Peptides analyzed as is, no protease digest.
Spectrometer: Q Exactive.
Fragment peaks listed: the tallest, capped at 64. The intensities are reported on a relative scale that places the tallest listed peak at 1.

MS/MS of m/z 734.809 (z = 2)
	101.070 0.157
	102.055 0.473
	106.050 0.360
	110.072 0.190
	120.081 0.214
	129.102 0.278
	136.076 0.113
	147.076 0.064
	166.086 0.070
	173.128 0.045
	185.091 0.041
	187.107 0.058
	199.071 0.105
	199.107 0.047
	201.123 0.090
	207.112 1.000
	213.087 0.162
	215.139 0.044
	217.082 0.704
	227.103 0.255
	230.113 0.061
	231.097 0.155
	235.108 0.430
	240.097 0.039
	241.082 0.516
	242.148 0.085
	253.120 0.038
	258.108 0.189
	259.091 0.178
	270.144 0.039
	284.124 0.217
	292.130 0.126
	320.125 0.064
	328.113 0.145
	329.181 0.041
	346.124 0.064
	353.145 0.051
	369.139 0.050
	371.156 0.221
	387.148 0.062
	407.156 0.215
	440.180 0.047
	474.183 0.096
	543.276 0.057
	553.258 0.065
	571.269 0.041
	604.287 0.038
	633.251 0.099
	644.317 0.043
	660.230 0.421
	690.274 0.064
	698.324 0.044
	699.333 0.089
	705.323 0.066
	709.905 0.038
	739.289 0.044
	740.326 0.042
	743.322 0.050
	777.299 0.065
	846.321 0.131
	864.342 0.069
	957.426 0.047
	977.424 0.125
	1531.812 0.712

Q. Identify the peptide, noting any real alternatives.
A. SFGDPEGSSLQEES 99%

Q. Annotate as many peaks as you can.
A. [(207.112, "a2"), (217.082, "y2-18"), (102.055, "immonium E"), (235.108, "b2"), (106.050, "y1"), (371.156, "internal PEGS"), (284.124, "internal PEG"), (407.156, "b4"), (120.081, "immonium F"), (101.070, "immonium Q"), (846.321, "b9-18"), (292.130, "b3"), (977.424, "b10"), (633.251, "b6"), (474.183, "y4-18"), (864.342, "b9"), (777.299, "b8"), (690.274, "b7"), (320.125, "internal FGD"), (346.124, "y3-18"), (329.181, "internal SLQ"), (571.269, "internal PEGSSL")]

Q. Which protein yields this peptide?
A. Alpha-defensin 7 (Defa7, P50705), residues 45 to 58; the same sequence is also encoded elsewhere (other genes: 10).